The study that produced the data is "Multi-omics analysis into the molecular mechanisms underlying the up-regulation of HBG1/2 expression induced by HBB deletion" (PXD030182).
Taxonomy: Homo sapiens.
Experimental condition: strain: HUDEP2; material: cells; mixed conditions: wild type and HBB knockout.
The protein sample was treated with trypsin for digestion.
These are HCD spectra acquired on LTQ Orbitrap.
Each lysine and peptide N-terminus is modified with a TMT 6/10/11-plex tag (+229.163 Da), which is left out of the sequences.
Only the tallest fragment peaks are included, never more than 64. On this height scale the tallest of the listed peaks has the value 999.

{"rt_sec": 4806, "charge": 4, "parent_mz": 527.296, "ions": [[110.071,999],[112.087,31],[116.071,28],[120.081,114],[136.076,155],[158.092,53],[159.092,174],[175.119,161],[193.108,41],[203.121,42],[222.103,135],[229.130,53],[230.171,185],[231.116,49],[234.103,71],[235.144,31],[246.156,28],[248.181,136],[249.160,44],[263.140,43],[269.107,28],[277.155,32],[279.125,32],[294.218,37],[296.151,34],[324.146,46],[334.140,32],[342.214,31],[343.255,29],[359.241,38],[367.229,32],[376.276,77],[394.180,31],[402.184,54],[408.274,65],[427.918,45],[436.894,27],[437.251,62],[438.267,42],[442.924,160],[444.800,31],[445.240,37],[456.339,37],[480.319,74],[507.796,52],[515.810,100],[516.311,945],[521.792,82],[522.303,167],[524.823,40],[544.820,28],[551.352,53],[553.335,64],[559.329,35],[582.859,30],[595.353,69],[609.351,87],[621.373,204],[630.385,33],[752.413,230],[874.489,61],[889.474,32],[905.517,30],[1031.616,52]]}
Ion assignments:
110.071  Imm-H
112.087  Imm-R-17
136.076  Imm-Y
158.092  y1-17
159.092  Imm-W
175.119  y1
203.121  int. MV-28
229.130  y2-17
230.171  intact tag
231.116  int. MV
235.144  int. VY-28
246.156  y2
249.160  int. YL-28
263.140  int. VY
269.107  int. HM
277.155  int. YL
294.218  b1(2+)
296.151  int. WH-28
324.146  int. WH
342.214  y3-17
359.241  y3
394.180  int. MVY
408.274  b3(2+)
445.240  y7(2+)
507.796  b5-17(2+)
516.311  b5(2+)
522.303  y4
609.351  b6(2+)
621.373  y5
752.413  y6
889.474  y7
1031.616  b5
Likeliest peptide: KVETDWHMVYLAR
Est. probability: 99%
Alternatives: none close
Modifications: only the fixed ones
Theoretical neutral mass: 2105.1498 Da
Matched intensity: 69%
Bonds covered: 10 of 12
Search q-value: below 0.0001
Taxon: Homo sapiens
Observed mass: 2105.155 Da